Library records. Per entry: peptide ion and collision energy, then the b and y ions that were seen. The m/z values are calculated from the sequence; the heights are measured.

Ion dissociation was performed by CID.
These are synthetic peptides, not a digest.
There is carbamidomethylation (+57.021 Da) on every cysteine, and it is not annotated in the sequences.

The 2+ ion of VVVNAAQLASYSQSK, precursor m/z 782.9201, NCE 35
362.20 / 13.3 [y3]
412.26 / 6.7 [b4]
449.24 / 53.3 [y4]
483.29 / 13.3 [b5]
554.33 / 20.0 [b6]
577.30 / 6.7 [y11^2+]
612.30 / 86.7 [y5]
634.32 / 13.3 [y12^2+]
682.39 / 33.3 [b7]
683.85 / 33.3 [y13^2+]
699.33 / 100.0 [y6]
733.39 / 20.0 [y14^2+]
770.37 / 46.7 [y7]
795.47 / 20.0 [b8]
866.51 / 66.7 [b9]
883.45 / 40.0 [y8]
953.54 / 26.7 [b10]
1011.51 / 33.3 [y9]
1082.55 / 53.3 [y10]
1116.60 / 20.0 [b11]
1153.58 / 13.3 [y11]
1203.64 / 20.0 [b12]
1267.63 / 26.7 [y12]
1366.70 / 13.3 [y13]
1418.73 / 53.3 [b14]

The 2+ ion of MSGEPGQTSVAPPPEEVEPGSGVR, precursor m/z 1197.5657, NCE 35
572.32 / 9.0 [y6]
687.28 / 1.0 [b7]
701.36 / 3.0 [y7]
800.43 / 2.0 [y8]
929.47 / 1.0 [y9]
974.42 / 7.0 [b10]
995.50 / 20.0 [y20^2+]
1045.46 / 36.0 [b11]
1088.53 / 2.0 [y22^2+]
1142.51 / 3.0 [b12]
1155.56 / 3.0 [y11]
1252.62 / 6.0 [y12]
1349.67 / 100.0 [y13]
1420.71 / 24.0 [y14]
1519.78 / 3.0 [y15]
1606.81 / 4.0 [y16]
1693.77 / 3.0 [b17]
1707.85 / 4.0 [y17]
1822.82 / 8.0 [b18]

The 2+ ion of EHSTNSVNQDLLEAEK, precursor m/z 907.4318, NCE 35
276.16 / 7.1 [y2]
347.19 / 25.0 [y3]
455.19 / 17.9 [b4]
476.24 / 25.0 [y4]
569.23 / 7.1 [b5]
579.80 / 10.7 [y10^2+]
589.32 / 14.3 [y5]
613.28 / 7.1 [b11^2+]
623.32 / 7.1 [y11^2+]
702.40 / 46.4 [y6]
730.86 / 17.9 [y13^2+]
755.33 / 25.0 [b7]
769.86 / 21.4 [b14^2+]
774.38 / 46.4 [y14^2+]
817.43 / 3.6 [y7]
834.38 / 10.7 [b15^2+]
842.91 / 82.1 [y15^2+]
869.37 / 14.3 [b8]
945.49 / 28.6 [y8]
997.43 / 35.7 [b9]
1059.53 / 100.0 [y9]
1158.60 / 32.2 [y10]
1225.54 / 32.2 [b11]
1245.63 / 57.1 [y11]
1338.63 / 10.7 [b12]
1359.68 / 39.3 [y12]
1460.72 / 10.7 [y13]
1547.75 / 53.6 [y14]
1667.75 / 14.3 [b15]

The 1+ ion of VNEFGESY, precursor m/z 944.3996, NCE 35
269.11 / 1.0 [y2]
343.16 / 11.0 [b3]
398.16 / 1.0 [y3]
455.18 / 4.0 [y4]
490.23 / 29.0 [b4]
547.25 / 14.0 [b5]
602.25 / 60.0 [y5]
676.29 / 100.0 [b6]
731.29 / 35.0 [y6]
763.33 / 80.0 [b7]
845.33 / 7.0 [y7]

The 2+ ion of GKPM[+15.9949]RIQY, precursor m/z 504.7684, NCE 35
182.08 / 4.0 [y1]
186.12 / 18.0 [b2]
283.18 / 1.0 [b3]
310.14 / 3.0 [y2]
412.21 / 100.0 [y6^2+]
414.23 / 19.0 [b7^2+]
423.22 / 11.0 [y3]
476.26 / 2.0 [y7^2+]
579.32 / 2.0 [y4]
586.31 / 2.0 [b5]
699.40 / 11.0 [b6]
726.36 / 2.0 [y5]
823.41 / 68.0 [y6]
827.46 / 4.0 [b7]

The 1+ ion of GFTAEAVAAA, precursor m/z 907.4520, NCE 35
577.26 / 4.0 [b6]
676.33 / 21.0 [b7]
747.37 / 37.0 [b8]
818.40 / 100.0 [b9]

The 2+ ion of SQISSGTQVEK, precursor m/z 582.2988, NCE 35
216.10 / 55.0 [b2]
276.16 / 7.0 [y2]
329.18 / 31.0 [b3]
375.22 / 6.0 [y3]
416.21 / 9.0 [b4]
474.75 / 2.0 [y9^2+]
503.25 / 9.0 [b5]
538.78 / 1.0 [y10^2+]
560.27 / 5.0 [b6]
604.33 / 5.0 [y5]
661.32 / 28.0 [b7]
748.38 / 29.0 [y7]
789.37 / 4.0 [b8]
835.42 / 100.0 [y8]
888.44 / 8.0 [b9]
948.50 / 79.0 [y9]
1017.48 / 9.0 [b10]

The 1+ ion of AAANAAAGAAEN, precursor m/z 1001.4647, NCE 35
328.16 / 1.0 [b4]
399.20 / 3.0 [b5]
470.24 / 3.0 [b6]
532.24 / 22.0 [y6]
541.27 / 9.0 [b7]
598.29 / 9.0 [b8]
603.27 / 10.0 [y7]
669.33 / 43.0 [b9]
674.31 / 4.0 [y8]
740.37 / 44.0 [b10]
788.35 / 8.0 [y9]
859.39 / 6.0 [y10]
869.41 / 100.0 [b11]

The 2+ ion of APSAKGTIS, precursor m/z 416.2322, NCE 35
169.10 / 22.0 [b2]
219.13 / 3.0 [y2]
256.13 / 3.0 [b3]
288.67 / 3.0 [y6^2+]
320.18 / 3.0 [y3]
327.17 / 2.0 [b4]
332.19 / 8.0 [y7^2+]
363.71 / 29.0 [b8^2+]
377.20 / 3.0 [y4]
380.71 / 100.0 [y8^2+]
455.26 / 3.0 [b5]
505.30 / 3.0 [y5]
512.28 / 2.0 [b6]
576.34 / 6.0 [y6]
613.33 / 7.0 [b7]
663.37 / 45.0 [y7]
726.41 / 28.0 [b8]
760.42 / 2.0 [y8]

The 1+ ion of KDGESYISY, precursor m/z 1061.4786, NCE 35
430.19 / 6.0 [b4]
517.23 / 8.0 [b5]
680.29 / 28.0 [b6]
793.37 / 100.0 [b7]
818.36 / 2.0 [y7]
880.40 / 42.0 [b8]
933.38 / 2.0 [y8]

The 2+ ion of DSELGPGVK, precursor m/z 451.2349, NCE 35
147.11 / 11.6 [y1]
203.07 / 28.4 [b2]
246.18 / 5.3 [y2]
285.68 / 4.2 [y6^2+]
303.20 / 3.2 [y3]
332.11 / 54.7 [b3]
350.21 / 8.4 [y7^2+]
393.72 / 5.3 [y8^2+]
400.26 / 25.3 [y4]
445.19 / 12.6 [b4]
457.28 / 69.5 [y5]
502.21 / 8.4 [b5]
570.36 / 100.0 [y6]
656.29 / 1.1 [b7]
699.40 / 62.1 [y7]
755.36 / 22.1 [b8]

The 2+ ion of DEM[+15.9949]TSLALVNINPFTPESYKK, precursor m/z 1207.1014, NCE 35
525.30 / 5.8 [y4]
605.81 / 9.6 [y10^2+]
693.28 / 1.9 [b6]
751.40 / 59.6 [y6]
764.31 / 9.6 [b7]
852.45 / 15.4 [y7]
860.97 / 3.8 [y15^2+]
877.40 / 13.5 [b8]
917.51 / 1.9 [y16^2+]
961.03 / 3.8 [y17^2+]
976.47 / 15.4 [b9]
999.51 / 3.8 [y8]
1011.55 / 3.8 [y18^2+]
1085.07 / 7.7 [y19^2+]
1090.51 / 3.8 [b10]
1096.57 / 73.1 [y9]
1149.59 / 15.4 [y20^2+]
1210.61 / 7.7 [y10]
1317.64 / 7.7 [b12]
1323.69 / 23.1 [y11]
1437.74 / 100.0 [y12]
1536.81 / 51.9 [y13]
1561.76 / 3.8 [b14]
1649.89 / 42.3 [y14]
1662.80 / 9.6 [b15]
1720.93 / 34.6 [y15]
1834.01 / 5.8 [y16]
1921.04 / 1.9 [y17]

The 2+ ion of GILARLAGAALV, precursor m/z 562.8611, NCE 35
231.17 / 8.0 [y2]
284.20 / 1.0 [b3]
302.21 / 8.0 [y3]
312.71 / 6.0 [b6^2+]
373.24 / 3.0 [y4]
412.26 / 4.0 [b9^2+]
430.27 / 10.0 [y5]
447.78 / 34.0 [b10^2+]
477.81 / 4.0 [y10^2+]
501.30 / 3.0 [y6]
504.32 / 100.0 [b11^2+]
511.34 / 15.0 [b5]
534.35 / 4.0 [y11^2+]
614.39 / 2.0 [y7]
624.42 / 3.0 [b6]
695.46 / 24.0 [b7]
752.48 / 7.0 [b8]
770.49 / 4.0 [y8]
823.51 / 28.0 [b9]
841.53 / 2.0 [y9]
894.55 / 33.0 [b10]
1007.64 / 2.0 [b11]